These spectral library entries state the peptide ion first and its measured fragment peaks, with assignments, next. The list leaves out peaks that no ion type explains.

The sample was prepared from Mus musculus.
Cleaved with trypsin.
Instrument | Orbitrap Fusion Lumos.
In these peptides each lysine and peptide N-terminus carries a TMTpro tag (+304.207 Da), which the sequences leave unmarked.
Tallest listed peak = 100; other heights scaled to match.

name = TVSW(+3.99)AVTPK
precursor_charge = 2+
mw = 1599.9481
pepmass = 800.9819
#MZ;abundance;ion
305.214;12.8;whole tag
349.150;2.2;SW(+3.99)A internal
378.267;4.0;a1
406.262;26.2;b1
451.319;21.2;y1
477.335;4.4;a2
487.320;3.6;b2-H2O
505.330;19.0;b2
548.372;100.0;y2
592.362;11.6;b3
631.409;4.1;y3-H2O
649.420;28.4;y3
748.487;8.7;y4
764.425;5.1;b4-H2O
782.436;24.3;b4
819.524;6.3;y5
825.478;6.1;a5
853.472;38.1;b5
924.546;5.1;a6
952.541;30.0;b6
992.572;2.4;y6-NH3
1035.577;6.1;b7-H2O
1053.588;28.5;b7
1096.630;4.5;y7
Certainty: probable

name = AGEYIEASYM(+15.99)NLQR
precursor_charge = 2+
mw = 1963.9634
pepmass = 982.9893
#MZ;abundance;ion
175.118;100.0;y1
305.214;49.2;whole tag
348.256;33.3;a1
376.251;75.5;b1
433.272;24.4;b2
513.277;26.5;y4-NH3
530.303;31.1;y4
562.315;68.2;b3
697.384;22.7;a4
725.379;84.3;b4
838.462;59.9;b5
934.473;73.8;y8-CH4SO
967.504;55.7;b6
1038.541;26.3;b7
1063.515;36.6;y9-CH4SO
1125.573;32.3;b8
1176.599;25.8;y10-CH4SO
1339.666;52.9;y11-CH4SO
1525.729;52.5;y13-CH4SO
Certainty: secure

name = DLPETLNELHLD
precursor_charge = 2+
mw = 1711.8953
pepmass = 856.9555
#MZ;abundance;ion
110.071;100.0;imm(H)
223.155;22.6;LH-CO internal
244.093;9.2;NE internal
251.150;47.7;LH internal
305.214;13.1;whole tag
384.188;47.8;y3
420.242;41.6;b1
505.331;12.9;a2
533.326;58.3;b2
759.421;31.3;b4
842.458;24.6;b5-H2O
860.469;45.8;b5
954.485;10.1;y8
973.553;16.7;b6
1087.596;12.2;b7
1188.647;9.1;a8
1216.639;87.3;b8
1301.728;9.1;a9
1329.725;44.4;b9
Certainty: secure

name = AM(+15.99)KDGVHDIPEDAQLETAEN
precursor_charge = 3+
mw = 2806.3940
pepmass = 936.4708
#MZ;abundance;ion
173.092;11.8;TA internal
201.086;8.8;AE internal
244.092;18.1;y2-H2O
302.133;7.3;ETA internal
305.213;6.9;whole tag
326.170;6.9;DIP internal
342.129;14.2;PED internal
413.164;7.8;PEDA internal
535.811;8.9;b4++
541.224;22.7;PEDAQ internal
654.306;6.8;PEDAQL internal
682.385;10.0;b7++
1226.704;9.4;b6
1414.790;48.8;b8-CH4SO
1478.789;100.0;b8
1527.874;30.6;b9-CH4SO
1591.873;82.2;b9
1817.975;7.6;b11
1868.996;22.6;b12-CH4SO
1932.994;39.4;b12
2004.031;32.7;b13
2068.093;25.8;b14-CH4SO
2104.095;10.9;a14
2132.088;55.6;b14
2245.179;7.2;b15
2457.257;6.5;b17-H2O
Certainty: secure